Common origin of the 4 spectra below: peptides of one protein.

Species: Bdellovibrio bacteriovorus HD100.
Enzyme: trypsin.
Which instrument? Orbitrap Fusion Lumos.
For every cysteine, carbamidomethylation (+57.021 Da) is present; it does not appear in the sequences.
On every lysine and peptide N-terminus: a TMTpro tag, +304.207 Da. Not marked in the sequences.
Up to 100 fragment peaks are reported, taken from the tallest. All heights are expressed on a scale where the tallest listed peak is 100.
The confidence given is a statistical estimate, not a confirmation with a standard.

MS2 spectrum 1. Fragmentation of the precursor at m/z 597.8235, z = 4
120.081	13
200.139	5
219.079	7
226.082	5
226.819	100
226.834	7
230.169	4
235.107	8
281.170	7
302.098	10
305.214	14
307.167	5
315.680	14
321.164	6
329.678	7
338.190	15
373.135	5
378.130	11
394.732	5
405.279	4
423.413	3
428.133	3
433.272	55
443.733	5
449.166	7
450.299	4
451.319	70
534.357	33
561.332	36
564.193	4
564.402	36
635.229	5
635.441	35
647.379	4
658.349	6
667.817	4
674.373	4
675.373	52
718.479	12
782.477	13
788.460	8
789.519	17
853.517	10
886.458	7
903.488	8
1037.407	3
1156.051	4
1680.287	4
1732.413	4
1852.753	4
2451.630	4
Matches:
1. QQNIDFDADALAM[Oxidation]ALK (confidence 0.99)
Ion assignments: 120.08 -> F immonium, 219.08 -> AM[Oxidation] internal, 302.10 -> DAD internal, 305.21 -> cleaved tag, 373.14 -> DADA internal, 378.13 -> DFD internal, 405.28 -> a1, 433.27 -> b1, 449.17 -> DFDA internal, 451.32 -> y1, 561.33 -> b2, 564.40 -> y2, 635.44 -> y3, 647.38 -> a3, 658.35 -> b3-NH3, 675.37 -> b3, 718.48 -> y4-CH4SO, 782.48 -> y4, 788.46 -> b4, 789.52 -> y5-CH4SO, 853.52 -> y5, 886.46 -> b5-NH3, 903.49 -> b5

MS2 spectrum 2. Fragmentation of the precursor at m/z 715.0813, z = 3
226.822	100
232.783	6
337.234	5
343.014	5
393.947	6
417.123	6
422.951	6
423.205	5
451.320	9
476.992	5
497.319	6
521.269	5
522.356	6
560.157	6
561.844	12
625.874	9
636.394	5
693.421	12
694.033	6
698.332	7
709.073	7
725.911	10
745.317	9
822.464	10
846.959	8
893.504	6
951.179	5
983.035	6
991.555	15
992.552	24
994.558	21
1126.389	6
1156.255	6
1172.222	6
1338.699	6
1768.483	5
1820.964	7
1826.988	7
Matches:
1. KQQEQAEGNAK (confidence 0.99)
Ion assignments: 451.32 -> y1, 497.32 -> b3^2, 522.36 -> y2, 561.84 -> b4^2, 625.87 -> b5^2, 636.39 -> y3, 693.42 -> y4, 709.07 -> p-H2O^3, 725.91 -> b7^2, 822.46 -> y5, 846.96 -> b10^2, 893.50 -> y6

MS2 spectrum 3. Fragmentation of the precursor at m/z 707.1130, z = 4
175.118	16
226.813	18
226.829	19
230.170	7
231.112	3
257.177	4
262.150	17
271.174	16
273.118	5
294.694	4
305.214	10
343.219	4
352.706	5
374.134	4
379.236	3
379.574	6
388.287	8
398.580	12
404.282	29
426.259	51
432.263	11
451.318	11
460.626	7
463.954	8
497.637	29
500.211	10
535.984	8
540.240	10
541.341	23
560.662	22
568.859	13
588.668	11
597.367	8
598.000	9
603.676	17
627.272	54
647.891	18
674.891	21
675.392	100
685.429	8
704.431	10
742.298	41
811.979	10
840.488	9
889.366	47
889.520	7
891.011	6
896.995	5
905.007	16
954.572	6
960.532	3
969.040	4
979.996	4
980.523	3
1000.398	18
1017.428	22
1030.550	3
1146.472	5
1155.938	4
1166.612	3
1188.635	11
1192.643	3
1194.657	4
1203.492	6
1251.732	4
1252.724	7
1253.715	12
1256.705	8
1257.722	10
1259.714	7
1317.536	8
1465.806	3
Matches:
1. VHYKGTLTNGEQFDSSYDR (confidence 0.99)
Ion assignments: 175.12 -> y1, 271.17 -> b2^2, 273.12 -> y2-NH3, 305.21 -> cleaved tag, 352.71 -> b3^2, 379.57 -> b4^3, 398.58 -> b5^3, 404.28 -> b1, 432.26 -> b6^3, 500.21 -> y8-H2O^2, 540.24 -> y4, 541.34 -> b2, 560.66 -> b10^3, 568.86 -> b4^2, 597.37 -> b5^2, 603.68 -> b11^3, 627.27 -> y5, 647.89 -> b6^2, 704.43 -> b7^2, 742.30 -> y6, 811.98 -> b9^2, 840.49 -> b10^2, 889.37 -> y7, 905.01 -> b11^2, 960.53 -> b12-NH3^2, 969.04 -> b12^2, 1000.40 -> y8-NH3, 1017.43 -> y8, 1146.47 -> y9, 1203.49 -> y10, 1317.54 -> y11

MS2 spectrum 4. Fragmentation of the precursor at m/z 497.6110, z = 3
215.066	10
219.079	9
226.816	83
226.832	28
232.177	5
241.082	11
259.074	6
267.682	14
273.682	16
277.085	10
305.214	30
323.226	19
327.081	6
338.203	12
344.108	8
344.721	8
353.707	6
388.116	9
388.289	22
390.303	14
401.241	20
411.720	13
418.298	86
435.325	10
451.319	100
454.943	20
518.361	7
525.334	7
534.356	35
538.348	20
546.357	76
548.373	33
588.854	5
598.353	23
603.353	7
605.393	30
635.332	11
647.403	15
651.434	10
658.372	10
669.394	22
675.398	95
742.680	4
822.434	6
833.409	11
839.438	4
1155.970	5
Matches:
1. LQEM[Oxidation]AM[Oxidation]K (confidence 0.99)
Ion assignments: 219.08 -> M[Oxidation]A internal, 259.07 -> EM[Oxidation]-H2O internal, 277.09 -> EM[Oxidation] internal, 305.21 -> cleaved tag, 390.30 -> a1, 418.30 -> b1, 451.32 -> y1, 518.36 -> a2, 534.36 -> y2-CH4SO, 546.36 -> b2, 598.35 -> y2, 605.39 -> y3-CH4SO, 647.40 -> a3, 658.37 -> b3-NH3, 669.39 -> y3, 675.40 -> b3, 822.43 -> b4

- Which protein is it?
  Peptidyl-prolyl cis-trans isomerase (fkpA, Q6MK44).

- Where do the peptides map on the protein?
  QQNIDFDADALAMALK (47-62), LQEMAMK (83-89), KQQEQAEGNAK (90-100), VHYKGTLTNGEQFDSSYDR (143-161).

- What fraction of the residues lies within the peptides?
  53 of 231 residues, which is 23%.